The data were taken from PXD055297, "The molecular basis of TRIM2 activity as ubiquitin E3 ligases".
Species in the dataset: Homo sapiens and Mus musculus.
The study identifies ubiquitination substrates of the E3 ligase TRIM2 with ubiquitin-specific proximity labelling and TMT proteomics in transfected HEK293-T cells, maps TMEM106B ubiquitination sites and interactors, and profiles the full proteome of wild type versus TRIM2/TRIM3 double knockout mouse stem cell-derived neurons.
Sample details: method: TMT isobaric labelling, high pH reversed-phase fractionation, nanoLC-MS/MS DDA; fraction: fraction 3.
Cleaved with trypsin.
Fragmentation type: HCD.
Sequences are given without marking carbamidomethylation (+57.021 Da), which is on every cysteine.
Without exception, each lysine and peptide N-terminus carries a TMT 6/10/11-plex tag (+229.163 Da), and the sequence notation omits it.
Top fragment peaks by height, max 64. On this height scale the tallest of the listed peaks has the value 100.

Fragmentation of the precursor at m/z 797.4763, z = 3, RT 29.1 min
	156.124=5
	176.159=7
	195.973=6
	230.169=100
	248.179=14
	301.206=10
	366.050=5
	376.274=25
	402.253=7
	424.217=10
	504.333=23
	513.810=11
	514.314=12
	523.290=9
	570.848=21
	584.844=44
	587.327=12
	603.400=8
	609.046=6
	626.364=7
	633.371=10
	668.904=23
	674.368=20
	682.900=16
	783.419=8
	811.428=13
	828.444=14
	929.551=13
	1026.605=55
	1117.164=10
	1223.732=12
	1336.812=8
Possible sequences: {"ATGQSHKPVPPTQVQK": "99%"}
Molecular formula: C98[13C]12H183N26[15N]3O29
Theoretical neutral mass: 2389.4050 Da
Precursor error: +0.9 ppm
Fragment annotation:
	156.124=5 "n/a"
	176.159=7 "n/a"
	195.973=6 "n/a"
	230.169=100 "cleaved tag"
	248.179=14 "n/a"
	301.206=10 "b1"
	366.050=5 "n/a"
	376.274=25 "y1"
	402.253=7 "b2"
	424.217=10 "internal PPTQ"
	504.333=23 "y2"
	513.810=11 "y7++"
	514.314=12 "y7++ iso1"
	523.290=9 "n/a"
	570.848=21 "n/a"
	584.844=44 "b7++"
	587.327=12 "b4"
	603.400=8 "y3"
	609.046=6 "n/a"
	626.364=7 "n/a"
	633.371=10 "b8++"
	668.904=23 "n/a"
	674.368=20 "b5"
	682.900=16 "b9++"
	783.419=8 "n/a"
	811.428=13 "b6"
	828.444=14 "n/a"
	929.551=13 "y6"
	1026.605=55 "y7"
	1117.164=10 "n/a"
	1223.732=12 "n/a"
	1336.812=8 "n/a"